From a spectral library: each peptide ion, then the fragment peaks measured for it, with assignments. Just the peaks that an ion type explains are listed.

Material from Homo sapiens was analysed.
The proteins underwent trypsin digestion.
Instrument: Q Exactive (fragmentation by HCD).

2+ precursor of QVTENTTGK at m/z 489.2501
<pre>
(101.071 36) [a1]
(102.055 21) [Imm-E]
(129.102 98) [y1-H2O]
(130.087 38) [y1-NH3]
(147.113 79) [y1]
(185.092 16) [internal TT-H2O]
(186.124 20) [y2-H2O]
(200.140 95) [a2]
(203.103 26) [internal TT]
(204.135 68) [y2]
(210.124 26) [b2-H2O]
(211.108 20) [b2-NH3]
(213.085 16) [internal TE-H2O]
(228.135 16) [b2]
(231.098 29) [internal TE]
(305.183 39) [y3]
(312.155 20) [b3-NH3]
(406.230 22) [y4]
(480.244 73) [p-H2O²⁺]
(520.273 56) [y5]
(649.315 37) [y6]
(750.364 100) [y7]
</pre>
Posterior probability: 0.99

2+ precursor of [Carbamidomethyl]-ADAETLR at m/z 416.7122
<pre>
(101.071 100) [a1]
(102.055 6) [Imm-E]
(158.093 10) [y1-NH3]
(175.119 40) [y1]
(215.139 4) [internal TL]
(216.098 16) [a2]
(244.093 21) [b2]
(271.177 6) [y2-NH3]
(288.203 10) [y2]
(389.251 24) [y3]
(518.294 18) [y4]
(589.331 53) [y5]
(704.359 32) [y6]
</pre>
Posterior probability: 0.85

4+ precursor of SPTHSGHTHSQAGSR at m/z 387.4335
<pre>
(101.071 9) [Imm-Q]
(110.071 100) [Imm-H]
(112.087 5) [Imm-R-NH3]
(157.097 21) [a2]
(158.092 5) [y1-NH3]
(167.093 11) [internal GH-CO]
(171.113 10) [internal PT-CO]
(175.119 16) [y1]
(185.092 7) [b2]
(195.088 11) [internal GH]
(199.107 5) [internal PT]
(211.119 6) [internal TH-CO]
(216.098 4) [internal SQ]
(221.104 4) [internal TH-H2O]
(225.099 8) [internal HS]
(239.114 23) [internal TH]
(262.151 4) [y2]
(282.119 6) [internal HSG]
(319.173 25) [y3]
(390.210 28) [y4]
(501.240 7) [y5-NH3]
(518.266 7) [y5]
(553.758 4) [y11-H2O²⁺]
(562.764 10) [y11²⁺]
(605.301 18) [y6]
(742.360 7) [y7]
(843.402 4) [y8]
</pre>
Posterior probability: 0.99

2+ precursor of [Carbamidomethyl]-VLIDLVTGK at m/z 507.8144
<pre>
(129.102 100) [a1]
(130.086 3) [y1-NH3]
(147.113 5) [y1]
(186.123 1) [y2-H2O]
(199.181 4) [internal LI-CO]
(201.123 3) [internal VT]
(204.134 6) [y2]
(227.176 1) [internal LI]
(229.118 5) [internal ID]
(242.186 49) [a2]
(270.181 10) [b2]
(287.172 1) [y3-H2O]
(305.182 21) [y3]
(314.208 1) [internal LVT]
(328.187 2) [internal DLV]
(342.202 9) [internal LID]
(404.251 5) [y4]
(429.234 1) [internal DLVT]
(441.271 2) [internal IDLV]
(455.287 1) [internal LIDL]
(498.294 2) [b4]
(517.335 5) [y5]
(632.362 9) [y6]
(745.446 24) [y7]
(858.530 9) [y8]
</pre>
Posterior probability: 0.90

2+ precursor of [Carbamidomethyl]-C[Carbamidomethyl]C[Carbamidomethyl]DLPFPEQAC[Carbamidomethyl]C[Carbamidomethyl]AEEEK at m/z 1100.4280
<pre>
(101.071 6) [Imm-Q]
(120.081 5) [Imm-F]
(129.102 9) [y1-H2O]
(147.113 6) [y1]
(190.065 26) [a1]
(227.102 4) [internal PE]
(258.145 6) [y2-H2O]
(276.154 4) [y2]
(350.095 6) [a2]
(355.162 6) [internal PEQ]
(378.089 18) [b2]
(493.118 100) [b3]
(578.208 19) [a4]
(606.201 36) [b4]
(703.254 4) [b5]
(765.305 4) [y6]
(925.338 9) [y7]
(996.373 8) [y8]
(1124.434 2) [y9]
(1350.533 39) [y11]
(1497.594 6) [y12]
(1594.652 37) [y13]
</pre>
Posterior probability: 0.90

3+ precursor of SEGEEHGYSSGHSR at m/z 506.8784
<pre>
(102.055 18) [Imm-E]
(110.072 79) [Imm-H]
(158.093 8) [y1-NH3]
(159.076 8) [internal EG-CO]
(167.093 20) [internal HG-CO]
(175.119 38) [y1]
(187.071 11) [internal EG]
(189.087 100) [a2]
(195.087 9) [internal HG]
(217.082 42) [b2]
(262.152 14) [y2]
(267.108 12) [internal EH]
(453.174 9) [internal GEEH]
(456.231 8) [y4]
(494.224 21) [y9²⁺]
(543.267 11) [y5]
(558.746 8) [y10²⁺]
(630.296 24) [y6]
(651.777 50) [y12²⁺]
(707.294 8) [y13-H2O²⁺]
(793.364 11) [y7]
(850.381 39) [y8]
</pre>
Posterior probability: 0.99